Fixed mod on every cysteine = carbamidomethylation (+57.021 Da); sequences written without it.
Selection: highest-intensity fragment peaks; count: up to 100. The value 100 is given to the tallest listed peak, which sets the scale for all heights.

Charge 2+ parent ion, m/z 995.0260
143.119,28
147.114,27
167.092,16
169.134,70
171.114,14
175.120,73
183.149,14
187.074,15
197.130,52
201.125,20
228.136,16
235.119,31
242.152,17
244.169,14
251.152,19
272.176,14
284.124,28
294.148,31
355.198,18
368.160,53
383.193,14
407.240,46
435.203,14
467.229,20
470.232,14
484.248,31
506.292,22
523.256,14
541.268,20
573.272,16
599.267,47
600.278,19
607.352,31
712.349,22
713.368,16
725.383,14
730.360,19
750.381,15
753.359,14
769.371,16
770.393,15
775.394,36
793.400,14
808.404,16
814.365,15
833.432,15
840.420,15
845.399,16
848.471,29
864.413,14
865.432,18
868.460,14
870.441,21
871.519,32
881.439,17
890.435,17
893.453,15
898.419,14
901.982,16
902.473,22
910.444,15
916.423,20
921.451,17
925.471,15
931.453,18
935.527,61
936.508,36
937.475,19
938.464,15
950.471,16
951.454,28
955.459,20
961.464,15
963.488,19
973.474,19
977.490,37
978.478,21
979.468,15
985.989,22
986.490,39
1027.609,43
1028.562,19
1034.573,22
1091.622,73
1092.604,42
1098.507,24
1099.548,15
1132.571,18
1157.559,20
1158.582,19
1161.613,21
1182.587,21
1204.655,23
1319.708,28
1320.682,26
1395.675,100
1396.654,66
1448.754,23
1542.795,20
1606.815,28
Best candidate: GEPVSAEDLGVSGALTVLM[Oxidation]K (firm, 99%)
Modifications: oxidation on M19; Calculated mass: 1988.0136 Da; Intensity explained: 27%; Bond coverage: 13 of 19; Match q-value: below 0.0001; Protein's organism: Homo sapiens; Order not shown by the fragments: G1-E2, D8-L9, S12-L15, V17-L18
Interpreted peaks:
m/z 147.11: y1
m/z 294.15: y2
m/z 506.29: y4
m/z 607.35: y5
m/z 935.53: y9
m/z 1034.57: y10
m/z 1091.62: y11
m/z 1319.71: y13
m/z 1448.75: y14
m/z 1606.82: y16
m/z 901.98: y18++
m/z 187.07: b2
m/z 284.12: b3
m/z 383.19: b4
m/z 470.23: b5
m/z 541.27: b6
m/z 898.42: b9
m/z 1027.61: y11-CH4SO
m/z 893.45: y18-NH3++
m/z 523.26: b6-H2O
m/z 355.20: a4
m/z 986.49: precursor-NH3++
m/z 242.15: int. GAL
m/z 599.27: int. PVSAED

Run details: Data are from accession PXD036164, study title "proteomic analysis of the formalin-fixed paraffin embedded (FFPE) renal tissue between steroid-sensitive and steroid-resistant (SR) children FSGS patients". Organism of origin: Homo sapiens. Sample conditions: material: kidney biopsy, formalin-fixed paraffin-embedded; clinical group: focal segmental glomerulosclerosis (children). The protease used was trypsin. How were the spectra acquired? On Q Exactive HF, using HCD.